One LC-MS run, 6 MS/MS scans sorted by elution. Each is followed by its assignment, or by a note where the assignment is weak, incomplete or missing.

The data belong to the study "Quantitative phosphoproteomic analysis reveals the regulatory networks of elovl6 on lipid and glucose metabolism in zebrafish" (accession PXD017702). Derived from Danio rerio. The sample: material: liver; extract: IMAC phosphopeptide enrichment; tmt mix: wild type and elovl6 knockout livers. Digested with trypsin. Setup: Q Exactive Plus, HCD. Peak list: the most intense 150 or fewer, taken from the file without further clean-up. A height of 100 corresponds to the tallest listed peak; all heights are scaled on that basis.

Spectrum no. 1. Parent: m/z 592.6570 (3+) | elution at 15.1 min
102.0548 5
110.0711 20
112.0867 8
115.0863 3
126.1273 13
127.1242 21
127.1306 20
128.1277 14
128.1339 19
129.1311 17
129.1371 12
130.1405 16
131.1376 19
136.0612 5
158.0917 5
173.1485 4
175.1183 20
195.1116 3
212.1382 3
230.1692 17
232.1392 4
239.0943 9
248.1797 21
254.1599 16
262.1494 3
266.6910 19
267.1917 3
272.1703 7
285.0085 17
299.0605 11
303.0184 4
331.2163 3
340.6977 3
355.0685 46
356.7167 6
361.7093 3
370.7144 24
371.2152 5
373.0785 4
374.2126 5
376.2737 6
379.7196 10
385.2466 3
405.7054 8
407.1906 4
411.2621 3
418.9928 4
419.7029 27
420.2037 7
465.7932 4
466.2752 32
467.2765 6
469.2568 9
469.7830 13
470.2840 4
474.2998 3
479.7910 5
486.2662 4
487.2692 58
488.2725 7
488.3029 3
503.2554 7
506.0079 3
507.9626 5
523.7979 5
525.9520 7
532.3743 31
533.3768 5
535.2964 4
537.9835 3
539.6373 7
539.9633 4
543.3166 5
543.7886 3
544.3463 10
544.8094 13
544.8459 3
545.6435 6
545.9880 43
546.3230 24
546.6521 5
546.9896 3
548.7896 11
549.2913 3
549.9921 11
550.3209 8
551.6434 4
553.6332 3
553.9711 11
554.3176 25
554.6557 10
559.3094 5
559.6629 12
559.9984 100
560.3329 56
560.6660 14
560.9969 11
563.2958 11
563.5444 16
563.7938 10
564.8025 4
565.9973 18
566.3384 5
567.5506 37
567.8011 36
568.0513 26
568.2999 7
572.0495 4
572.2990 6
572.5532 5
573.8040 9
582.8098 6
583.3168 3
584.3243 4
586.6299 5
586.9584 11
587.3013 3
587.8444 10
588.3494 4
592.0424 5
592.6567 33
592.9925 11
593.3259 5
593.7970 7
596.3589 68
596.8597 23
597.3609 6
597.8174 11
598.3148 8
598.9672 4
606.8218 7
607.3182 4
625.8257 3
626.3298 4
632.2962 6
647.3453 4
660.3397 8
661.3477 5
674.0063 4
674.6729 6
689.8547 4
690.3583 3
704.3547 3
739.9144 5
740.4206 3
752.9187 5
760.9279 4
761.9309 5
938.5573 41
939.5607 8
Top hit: [TMT6plex]-TSS[Phospho]PRPPPDK[TMT6plex]R - medium
What each peak is:
ion	m/z
p-H3PO4³⁺	559.9984
y8²⁺	596.3589
b3-H3PO4	487.2692
p-H3PO4³⁺ isotope	560.3329
y6	938.5573
p³⁺	592.6567
y2	532.3743
b5²⁺	419.7029
b5-H3PO4²⁺	370.7144
y8²⁺ isotope	596.8597
tag reporter	127.1242
y1	175.1183
tag reporter	127.1306
tag reporter	128.1339
y2²⁺	266.6910
tag reporter	131.1376
tag ion	230.1692
tag reporter	129.1311
tag reporter	130.1405
p-H3PO4³⁺ 2nd isotope	560.6660
tag reporter	128.1277
y6²⁺	469.7830
tag reporter	126.1273
tag reporter	129.1371
p³⁺ isotope	592.9925
p-H3PO4³⁺ 3rd isotope	560.9969
y8-NH3²⁺	587.8444
b9-H3PO4²⁺	573.8040
internal PRPPPD	660.3397
y6 isotope	939.5607
R-NH3 immonium	112.0867
b5²⁺ isotope	420.2037
b3-H3PO4 isotope	488.2725
y8²⁺ 2nd isotope	597.3609
y2 isotope	533.3768
internal PRPPPD isotope	661.3477
b5-H3PO4²⁺ isotope	371.2152
p³⁺ 2nd isotope	593.3259
y1-NH3	158.0917
y8-NH3²⁺ isotope	588.3494
y6²⁺ isotope	470.2840
b4-H3PO4	584.3243
internal PPPD	407.1906
y2²⁺ isotope	267.1917
b1	331.2163

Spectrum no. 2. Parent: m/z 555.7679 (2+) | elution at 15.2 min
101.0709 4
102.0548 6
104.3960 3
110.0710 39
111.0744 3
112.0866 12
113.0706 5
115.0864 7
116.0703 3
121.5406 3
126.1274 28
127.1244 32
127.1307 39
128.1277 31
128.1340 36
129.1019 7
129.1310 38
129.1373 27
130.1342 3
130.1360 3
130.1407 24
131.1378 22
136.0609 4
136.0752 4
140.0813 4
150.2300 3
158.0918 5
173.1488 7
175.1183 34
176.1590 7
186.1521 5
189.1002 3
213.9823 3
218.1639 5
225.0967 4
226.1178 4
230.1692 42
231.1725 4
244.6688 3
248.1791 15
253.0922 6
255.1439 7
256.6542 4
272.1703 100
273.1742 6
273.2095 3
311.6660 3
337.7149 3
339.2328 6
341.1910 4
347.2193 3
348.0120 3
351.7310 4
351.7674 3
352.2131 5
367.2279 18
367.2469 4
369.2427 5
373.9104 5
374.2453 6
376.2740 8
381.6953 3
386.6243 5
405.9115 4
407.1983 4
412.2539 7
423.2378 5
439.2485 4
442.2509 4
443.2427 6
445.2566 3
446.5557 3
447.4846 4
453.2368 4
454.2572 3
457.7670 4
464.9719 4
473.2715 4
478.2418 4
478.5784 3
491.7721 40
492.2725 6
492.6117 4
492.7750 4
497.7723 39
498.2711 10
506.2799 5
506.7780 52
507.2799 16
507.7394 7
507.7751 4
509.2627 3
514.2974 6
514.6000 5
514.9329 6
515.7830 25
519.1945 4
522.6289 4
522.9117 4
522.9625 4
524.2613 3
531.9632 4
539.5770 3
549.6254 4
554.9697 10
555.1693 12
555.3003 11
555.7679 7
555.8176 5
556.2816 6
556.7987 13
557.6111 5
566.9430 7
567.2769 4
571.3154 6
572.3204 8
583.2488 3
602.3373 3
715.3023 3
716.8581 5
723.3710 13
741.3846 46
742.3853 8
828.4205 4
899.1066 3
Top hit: [TMT6plex]-HFGST[Phospho]PR - very low or [TMT6plex]-HFGS[Phospho]TPR - very low
What each peak is (best match):
ion	m/z
y2	272.1703
p-H3PO4²⁺	506.7780
b5-H3PO4	741.3846
tag ion	230.1692
H immonium	110.0710
tag reporter	127.1307
tag reporter	129.1310
tag reporter	128.1340
y1	175.1183
tag reporter	127.1244
tag reporter	128.1277
tag reporter	126.1274
tag reporter	129.1373
tag reporter	130.1407
tag reporter	131.1378
b1	367.2279
p-H3PO4²⁺ isotope	507.2799
R-NH3 immonium	112.0866
b5-H3PO4 isotope	742.3853
y2-NH3	255.1439
p²⁺	555.7679
y2 isotope	273.1742
b2	514.2974
a1	339.2328
b3	571.3154
y1-NH3	158.0918
tag ion isotope	231.1725
H immonium isotope	111.0744
tag reporter	130.1360
tag reporter	130.1342

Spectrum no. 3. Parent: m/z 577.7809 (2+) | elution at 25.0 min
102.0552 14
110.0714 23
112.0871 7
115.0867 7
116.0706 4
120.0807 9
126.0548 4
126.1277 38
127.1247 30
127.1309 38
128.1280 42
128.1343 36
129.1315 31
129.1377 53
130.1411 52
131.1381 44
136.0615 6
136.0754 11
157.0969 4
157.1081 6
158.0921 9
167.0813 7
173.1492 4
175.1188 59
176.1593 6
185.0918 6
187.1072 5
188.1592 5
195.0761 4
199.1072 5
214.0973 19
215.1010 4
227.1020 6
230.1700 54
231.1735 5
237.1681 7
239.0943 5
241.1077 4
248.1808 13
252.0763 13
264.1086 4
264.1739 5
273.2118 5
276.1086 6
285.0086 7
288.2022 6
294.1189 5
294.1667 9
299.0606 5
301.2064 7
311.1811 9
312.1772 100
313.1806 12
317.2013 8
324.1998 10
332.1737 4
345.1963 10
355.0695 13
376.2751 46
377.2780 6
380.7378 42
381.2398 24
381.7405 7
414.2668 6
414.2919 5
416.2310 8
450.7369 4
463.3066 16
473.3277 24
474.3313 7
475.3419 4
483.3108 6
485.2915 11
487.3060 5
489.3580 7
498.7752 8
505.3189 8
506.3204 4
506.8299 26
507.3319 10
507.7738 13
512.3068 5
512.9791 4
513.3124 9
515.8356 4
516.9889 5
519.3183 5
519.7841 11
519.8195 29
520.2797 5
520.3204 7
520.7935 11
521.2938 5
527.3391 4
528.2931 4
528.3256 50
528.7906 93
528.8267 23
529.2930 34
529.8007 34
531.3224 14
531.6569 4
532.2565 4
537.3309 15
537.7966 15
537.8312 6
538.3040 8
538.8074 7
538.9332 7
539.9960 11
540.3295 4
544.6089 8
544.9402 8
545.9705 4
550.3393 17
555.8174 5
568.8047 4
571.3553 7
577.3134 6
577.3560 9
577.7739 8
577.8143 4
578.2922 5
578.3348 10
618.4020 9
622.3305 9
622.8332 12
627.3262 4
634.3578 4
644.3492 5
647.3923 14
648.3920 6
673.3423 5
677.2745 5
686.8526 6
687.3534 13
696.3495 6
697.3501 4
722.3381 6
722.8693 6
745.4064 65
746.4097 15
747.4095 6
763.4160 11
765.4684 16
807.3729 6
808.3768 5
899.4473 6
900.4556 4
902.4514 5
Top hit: [TMT6plex]-ALS[Phospho]FDHR - medium
What each peak is:
ion	m/z
y2	312.1772
p-H3PO4²⁺	528.7906
b5-H3PO4	745.4064
y1	175.1188
tag ion	230.1700
tag reporter	129.1377
tag reporter	130.1411
tag reporter	131.1381
tag reporter	128.1280
tag reporter	126.1277
tag reporter	127.1309
tag reporter	128.1343
p-H3PO4²⁺ isotope	529.2930
tag reporter	129.1315
tag reporter	127.1247
H immonium	110.0714
b5-H3PO4 isotope	746.4097
y2 isotope	313.1806
y1-NH3	158.0921
y2-H2O	294.1667
F immonium	120.0807
b1	301.2064
R-NH3 immonium	112.0871
b5-H3PO4 2nd isotope	747.4095
y1-H2O	157.1081
b3-H3PO4	483.3108
b2	414.2919
a1	273.2118
tag ion isotope	231.1735

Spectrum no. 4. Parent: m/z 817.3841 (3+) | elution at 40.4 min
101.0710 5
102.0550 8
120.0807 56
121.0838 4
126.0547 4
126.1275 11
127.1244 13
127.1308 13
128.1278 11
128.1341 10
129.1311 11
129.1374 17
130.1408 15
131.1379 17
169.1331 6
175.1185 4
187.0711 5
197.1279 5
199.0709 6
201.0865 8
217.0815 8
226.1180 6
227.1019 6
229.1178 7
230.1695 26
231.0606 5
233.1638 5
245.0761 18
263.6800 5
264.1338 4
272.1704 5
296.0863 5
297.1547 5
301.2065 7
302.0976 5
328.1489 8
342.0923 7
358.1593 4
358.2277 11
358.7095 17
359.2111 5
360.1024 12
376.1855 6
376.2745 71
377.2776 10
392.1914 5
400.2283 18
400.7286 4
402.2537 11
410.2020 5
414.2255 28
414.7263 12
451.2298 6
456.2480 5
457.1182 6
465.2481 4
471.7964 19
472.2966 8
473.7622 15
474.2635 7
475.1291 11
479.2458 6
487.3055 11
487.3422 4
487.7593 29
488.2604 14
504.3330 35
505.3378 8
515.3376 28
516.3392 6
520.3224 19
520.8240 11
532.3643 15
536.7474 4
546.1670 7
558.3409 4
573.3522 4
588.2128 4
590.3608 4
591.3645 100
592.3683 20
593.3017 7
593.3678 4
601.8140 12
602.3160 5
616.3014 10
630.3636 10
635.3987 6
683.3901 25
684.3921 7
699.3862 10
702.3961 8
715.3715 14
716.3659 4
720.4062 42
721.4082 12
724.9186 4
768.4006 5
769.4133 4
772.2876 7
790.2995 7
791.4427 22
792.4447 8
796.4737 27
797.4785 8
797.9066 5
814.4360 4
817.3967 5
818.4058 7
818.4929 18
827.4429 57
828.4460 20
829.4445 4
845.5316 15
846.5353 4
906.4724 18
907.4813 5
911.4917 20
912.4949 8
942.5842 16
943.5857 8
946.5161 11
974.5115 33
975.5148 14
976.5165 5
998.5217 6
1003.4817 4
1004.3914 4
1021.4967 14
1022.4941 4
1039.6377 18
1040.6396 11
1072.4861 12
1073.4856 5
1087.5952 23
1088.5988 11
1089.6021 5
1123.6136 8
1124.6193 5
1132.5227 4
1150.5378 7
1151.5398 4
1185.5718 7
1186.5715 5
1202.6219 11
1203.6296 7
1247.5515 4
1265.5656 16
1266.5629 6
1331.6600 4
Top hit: not identified

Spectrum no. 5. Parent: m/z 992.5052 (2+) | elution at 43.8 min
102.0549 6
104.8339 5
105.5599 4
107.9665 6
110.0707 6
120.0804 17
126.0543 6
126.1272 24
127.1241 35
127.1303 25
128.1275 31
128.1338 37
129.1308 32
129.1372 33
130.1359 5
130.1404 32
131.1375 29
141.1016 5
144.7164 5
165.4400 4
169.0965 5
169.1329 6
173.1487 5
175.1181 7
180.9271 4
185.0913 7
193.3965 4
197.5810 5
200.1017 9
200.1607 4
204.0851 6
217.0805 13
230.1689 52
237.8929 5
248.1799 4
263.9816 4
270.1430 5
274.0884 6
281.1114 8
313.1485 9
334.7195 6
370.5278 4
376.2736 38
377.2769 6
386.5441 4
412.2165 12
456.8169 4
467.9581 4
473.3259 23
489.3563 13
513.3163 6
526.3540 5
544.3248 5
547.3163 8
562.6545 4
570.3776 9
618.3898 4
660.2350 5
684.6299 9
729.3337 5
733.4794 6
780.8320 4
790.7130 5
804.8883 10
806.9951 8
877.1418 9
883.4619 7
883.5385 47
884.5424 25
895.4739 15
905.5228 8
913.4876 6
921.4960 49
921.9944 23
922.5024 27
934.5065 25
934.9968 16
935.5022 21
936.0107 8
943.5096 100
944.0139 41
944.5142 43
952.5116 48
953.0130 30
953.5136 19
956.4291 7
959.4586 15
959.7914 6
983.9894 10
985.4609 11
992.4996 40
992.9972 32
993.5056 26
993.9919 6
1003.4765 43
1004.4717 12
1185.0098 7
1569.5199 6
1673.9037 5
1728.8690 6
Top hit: no confident match

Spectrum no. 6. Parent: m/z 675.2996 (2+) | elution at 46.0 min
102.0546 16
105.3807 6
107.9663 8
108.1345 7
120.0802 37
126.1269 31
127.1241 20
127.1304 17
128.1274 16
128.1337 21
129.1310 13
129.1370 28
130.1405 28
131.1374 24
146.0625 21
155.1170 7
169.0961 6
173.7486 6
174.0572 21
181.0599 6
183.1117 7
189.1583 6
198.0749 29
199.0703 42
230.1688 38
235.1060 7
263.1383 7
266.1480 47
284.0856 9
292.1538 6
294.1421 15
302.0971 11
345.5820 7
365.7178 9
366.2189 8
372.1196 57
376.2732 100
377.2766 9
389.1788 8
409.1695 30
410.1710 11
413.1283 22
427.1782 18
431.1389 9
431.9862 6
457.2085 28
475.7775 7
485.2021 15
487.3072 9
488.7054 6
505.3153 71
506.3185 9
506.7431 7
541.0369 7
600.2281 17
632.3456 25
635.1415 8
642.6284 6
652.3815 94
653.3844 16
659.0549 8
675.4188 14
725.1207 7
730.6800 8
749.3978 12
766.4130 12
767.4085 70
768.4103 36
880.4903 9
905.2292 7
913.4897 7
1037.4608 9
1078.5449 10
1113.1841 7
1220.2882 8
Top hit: [Acetyl]-MES[Phospho]LDFEK[TMT6plex] - fairly high
Formula: C53[13C]4H90N10[15N]O22PS
Theoretical neutral mass: 1348.5825 Da
Error: +1.6 ppm
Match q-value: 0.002
What each peak is:
ion	m/z
y1	376.2732
y3	652.3815
y2	505.3153
y4	767.4085
b3-H3PO4	372.1196
tag ion	230.1688
F immonium	120.0802
y4 isotope	768.4103
tag reporter	126.1269
tag reporter	130.1405
tag reporter	129.1370
tag reporter	131.1374
b1	174.0572
a1	146.0625
tag reporter	128.1337
tag reporter	127.1241
tag reporter	127.1304
b5-H3PO4	600.2281
y3 isotope	653.3844
E immonium	102.0546
tag reporter	128.1274
b4-H3PO4	485.2021
tag reporter	129.1310
y4-H2O	749.3978
y7-H3PO4	1078.5449
y1 isotope	377.2766
y5	880.4903
y2 isotope	506.3185
y2-H2O	487.3072